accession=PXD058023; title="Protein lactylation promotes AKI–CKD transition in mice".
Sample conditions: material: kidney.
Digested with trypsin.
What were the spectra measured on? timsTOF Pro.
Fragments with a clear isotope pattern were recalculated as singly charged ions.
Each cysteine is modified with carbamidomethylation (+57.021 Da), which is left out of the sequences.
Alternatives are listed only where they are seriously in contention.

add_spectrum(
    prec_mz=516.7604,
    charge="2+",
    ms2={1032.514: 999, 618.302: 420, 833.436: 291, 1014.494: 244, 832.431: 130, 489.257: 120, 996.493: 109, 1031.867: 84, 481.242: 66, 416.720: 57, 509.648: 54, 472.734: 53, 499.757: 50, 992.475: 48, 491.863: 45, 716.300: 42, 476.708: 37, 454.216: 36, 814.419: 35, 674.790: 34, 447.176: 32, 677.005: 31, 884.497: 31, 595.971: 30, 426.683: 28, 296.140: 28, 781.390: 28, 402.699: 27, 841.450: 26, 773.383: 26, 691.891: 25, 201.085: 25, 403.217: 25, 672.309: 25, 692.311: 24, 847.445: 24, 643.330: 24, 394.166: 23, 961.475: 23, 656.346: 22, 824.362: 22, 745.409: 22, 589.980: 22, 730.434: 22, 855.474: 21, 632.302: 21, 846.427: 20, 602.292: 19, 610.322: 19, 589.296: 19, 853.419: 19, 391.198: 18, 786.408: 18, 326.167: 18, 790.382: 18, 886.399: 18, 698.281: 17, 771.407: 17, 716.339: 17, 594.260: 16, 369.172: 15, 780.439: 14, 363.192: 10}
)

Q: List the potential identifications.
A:
1) AEK[hydroxyisobutyryl]EQWR	90%

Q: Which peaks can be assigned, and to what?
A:
- b2, 201.09
- y5^2, 416.72
- y6^2, 481.24
- y3, 489.26
- y4, 618.30
- y5-18, 814.42
- y5, 832.43
- y6, 961.48
- parent, 1032.51

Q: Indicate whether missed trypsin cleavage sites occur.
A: None present.

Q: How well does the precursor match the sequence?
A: The m/z should be 516.7591 in theory, so the error is +2.6 ppm.

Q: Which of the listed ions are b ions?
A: b2.

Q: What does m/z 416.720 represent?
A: At m/z 416.720: y5^2, corresponding to the last 5 residues (KEQWR), charge 2+.